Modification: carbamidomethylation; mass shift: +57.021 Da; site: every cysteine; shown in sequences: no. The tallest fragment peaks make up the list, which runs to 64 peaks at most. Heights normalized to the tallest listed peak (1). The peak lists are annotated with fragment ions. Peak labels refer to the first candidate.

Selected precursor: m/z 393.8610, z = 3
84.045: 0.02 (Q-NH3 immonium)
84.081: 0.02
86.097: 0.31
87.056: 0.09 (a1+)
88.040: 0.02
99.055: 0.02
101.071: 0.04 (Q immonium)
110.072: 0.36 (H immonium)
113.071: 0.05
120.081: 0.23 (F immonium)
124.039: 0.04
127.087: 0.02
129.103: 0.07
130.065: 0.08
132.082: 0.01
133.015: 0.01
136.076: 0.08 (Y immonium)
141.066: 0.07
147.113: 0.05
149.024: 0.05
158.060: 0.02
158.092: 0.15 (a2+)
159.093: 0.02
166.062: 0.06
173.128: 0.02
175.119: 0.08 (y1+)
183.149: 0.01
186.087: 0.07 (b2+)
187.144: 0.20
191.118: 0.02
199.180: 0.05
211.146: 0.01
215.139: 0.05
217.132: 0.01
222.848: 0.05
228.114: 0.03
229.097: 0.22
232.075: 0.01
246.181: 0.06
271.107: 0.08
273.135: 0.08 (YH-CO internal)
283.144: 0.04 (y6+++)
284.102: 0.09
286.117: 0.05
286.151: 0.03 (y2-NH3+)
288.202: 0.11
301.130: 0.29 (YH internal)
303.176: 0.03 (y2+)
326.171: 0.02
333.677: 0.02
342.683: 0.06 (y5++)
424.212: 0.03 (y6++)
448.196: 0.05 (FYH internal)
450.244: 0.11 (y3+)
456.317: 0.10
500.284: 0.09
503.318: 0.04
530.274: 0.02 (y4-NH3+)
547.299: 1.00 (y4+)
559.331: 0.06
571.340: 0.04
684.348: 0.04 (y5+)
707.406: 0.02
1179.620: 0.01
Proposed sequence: NAFYHPFQR
How sure: 99%
PTMs: none
Formula: C56H74N16O13
Precursor error: -0.8 ppm
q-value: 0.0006
Measured neutral mass: 1178.561 Da
Order not fixed by the main ion series: N1-A2

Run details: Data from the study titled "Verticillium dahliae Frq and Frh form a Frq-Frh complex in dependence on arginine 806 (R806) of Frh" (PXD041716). Biological source: Verticillium dahliae JR2. Conditions of this sample: strain: JR2; material: mycelium; medium: simulated xylem medium; time: 2 days; extract: GFP pull-down eluate. Cleavage enzyme: trypsin. The experiment used Q Exactive HF as its mass spectrometer. Processing: isotope clusters collapsed and converted to charge 1; other peaks left as measured.